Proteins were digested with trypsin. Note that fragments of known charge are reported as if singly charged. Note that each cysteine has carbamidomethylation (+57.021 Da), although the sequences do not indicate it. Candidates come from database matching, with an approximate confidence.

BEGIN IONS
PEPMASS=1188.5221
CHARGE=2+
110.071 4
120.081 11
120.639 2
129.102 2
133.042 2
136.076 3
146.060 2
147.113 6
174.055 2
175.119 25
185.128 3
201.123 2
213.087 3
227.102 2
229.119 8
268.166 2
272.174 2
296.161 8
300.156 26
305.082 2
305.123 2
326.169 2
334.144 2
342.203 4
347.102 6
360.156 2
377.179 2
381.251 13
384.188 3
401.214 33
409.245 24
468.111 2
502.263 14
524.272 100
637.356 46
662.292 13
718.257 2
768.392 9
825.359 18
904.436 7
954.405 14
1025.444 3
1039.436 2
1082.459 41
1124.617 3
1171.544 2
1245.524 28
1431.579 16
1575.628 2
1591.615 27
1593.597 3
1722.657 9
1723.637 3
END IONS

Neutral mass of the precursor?
2375.030 Da, obtained as 2 × (m/z − 1.00728).

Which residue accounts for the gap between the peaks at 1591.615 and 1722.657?
The gap amounts to 131.042; the matching residue is methionine (M) at residue mass 131.040.

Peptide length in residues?
20 residues long.

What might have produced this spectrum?
QLALDLMCGEYGAEYCTPER (0.99)

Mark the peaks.
mz,ion
175.119,y(1)
401.214,y(3)
502.263,y(4)
662.292,y(5)
825.359,y(6)
954.405,y(7)
1025.444,y(8)
1082.459,y(9)
1245.524,y(10)
1431.579,y(12)
1591.615,y(13)
1722.657,y(14)
384.188,y(3)-NH3
296.161,b(3)-NH3
409.245,b(4)-NH3
524.272,b(5)-NH3
637.356,b(6)-NH3
768.392,b(7)-NH3
185.128,internal-LA
201.123,internal-LD-CO
227.102,internal-PE
229.119,internal-LD
300.156,internal-ALD
342.203,internal-LDL
347.102,internal-CGE
360.156,internal-DLM
133.042,imm C(cam)
136.076,imm Y

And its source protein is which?
NPC intracellular cholesterol transporter 1 isoform X1 (LOC118272229, A0A9R0DMH8, Spodoptera frugiperda), residues 175 to 194; number of other genes with the same peptide: 1.

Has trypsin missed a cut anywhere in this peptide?
The peptide contains none.